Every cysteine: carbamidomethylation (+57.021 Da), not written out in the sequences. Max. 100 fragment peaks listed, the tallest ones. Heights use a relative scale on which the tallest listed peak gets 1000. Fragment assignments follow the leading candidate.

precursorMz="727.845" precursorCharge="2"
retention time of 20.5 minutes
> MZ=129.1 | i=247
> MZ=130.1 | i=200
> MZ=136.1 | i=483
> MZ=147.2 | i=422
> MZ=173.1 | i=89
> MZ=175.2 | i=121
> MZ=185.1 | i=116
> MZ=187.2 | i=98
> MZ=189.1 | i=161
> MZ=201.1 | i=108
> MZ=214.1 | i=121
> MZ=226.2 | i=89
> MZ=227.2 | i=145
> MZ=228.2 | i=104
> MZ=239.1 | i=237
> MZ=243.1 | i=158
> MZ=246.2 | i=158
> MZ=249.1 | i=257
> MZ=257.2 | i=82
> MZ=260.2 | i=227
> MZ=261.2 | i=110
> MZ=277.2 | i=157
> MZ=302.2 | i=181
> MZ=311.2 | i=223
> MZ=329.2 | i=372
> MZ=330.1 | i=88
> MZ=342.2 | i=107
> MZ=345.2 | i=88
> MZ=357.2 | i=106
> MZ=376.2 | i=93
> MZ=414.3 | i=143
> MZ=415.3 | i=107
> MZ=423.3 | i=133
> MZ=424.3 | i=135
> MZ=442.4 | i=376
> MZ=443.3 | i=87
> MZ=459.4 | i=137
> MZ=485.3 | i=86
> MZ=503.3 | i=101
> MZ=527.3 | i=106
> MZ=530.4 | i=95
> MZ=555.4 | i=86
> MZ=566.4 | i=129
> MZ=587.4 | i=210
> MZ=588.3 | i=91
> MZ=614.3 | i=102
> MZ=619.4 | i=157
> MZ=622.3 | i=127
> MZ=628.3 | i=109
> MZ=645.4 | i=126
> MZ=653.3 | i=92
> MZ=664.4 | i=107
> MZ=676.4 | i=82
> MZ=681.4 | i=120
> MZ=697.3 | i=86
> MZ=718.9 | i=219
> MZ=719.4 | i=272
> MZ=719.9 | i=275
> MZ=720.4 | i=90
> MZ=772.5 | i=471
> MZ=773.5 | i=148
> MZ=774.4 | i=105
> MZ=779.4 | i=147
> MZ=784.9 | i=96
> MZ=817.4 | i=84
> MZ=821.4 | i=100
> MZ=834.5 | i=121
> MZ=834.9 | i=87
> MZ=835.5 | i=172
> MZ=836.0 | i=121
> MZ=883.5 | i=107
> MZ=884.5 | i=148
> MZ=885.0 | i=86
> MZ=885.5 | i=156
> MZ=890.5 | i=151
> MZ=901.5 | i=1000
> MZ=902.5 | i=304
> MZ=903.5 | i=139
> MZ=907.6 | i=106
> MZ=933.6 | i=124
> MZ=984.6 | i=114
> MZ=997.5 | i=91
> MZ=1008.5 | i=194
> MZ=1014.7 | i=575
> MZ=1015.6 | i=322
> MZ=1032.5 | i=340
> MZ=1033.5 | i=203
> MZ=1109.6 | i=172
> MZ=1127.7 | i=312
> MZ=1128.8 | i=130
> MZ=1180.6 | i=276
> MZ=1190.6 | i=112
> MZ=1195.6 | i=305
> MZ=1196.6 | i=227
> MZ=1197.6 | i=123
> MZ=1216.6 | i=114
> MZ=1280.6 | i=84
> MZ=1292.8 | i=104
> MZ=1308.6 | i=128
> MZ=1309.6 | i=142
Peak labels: {"y_1": 147.2, "y_2": 260.2, "y_3": 423.3, "y_5": 681.4, "b_4": 530.4, "b_5": 645.4, "b_8": 1032.5, "b_9": 1195.6, "b_10": 1308.6, "y_1-H2O": 129.1, "b_5-NH3": 628.3, "b_7-H2O": 885.5, "prec-H2O++": 718.9, "Imm-Y": 136.1, "b_8 isotope": 1033.5, "b_9 isotope": 1196.6}
Matches:
- ERFPDEEEYLK: confident, 99%
PTMs: none | Matched intensity: 21% | Protein's organism: Nitrosopumilus maritimus | Observed mass: 1453.675 Da | Order not fixed by the main ion series: E1-P4

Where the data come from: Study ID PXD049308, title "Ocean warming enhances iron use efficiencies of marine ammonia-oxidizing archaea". Source organism: Nitrosopumilus maritimus SCM1. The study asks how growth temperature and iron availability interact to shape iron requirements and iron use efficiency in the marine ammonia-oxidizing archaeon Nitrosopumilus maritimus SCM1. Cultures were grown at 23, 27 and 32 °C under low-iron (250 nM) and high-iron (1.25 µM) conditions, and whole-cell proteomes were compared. Conditions of this sample: strain: SCM1; material: whole cells; medium: trace metal clean medium with 1 mM ammonia. The proteins had been digested by trypsin. Instrument used: Orbitrap Fusion. Fragment m/z values are accurate only to about 0.5.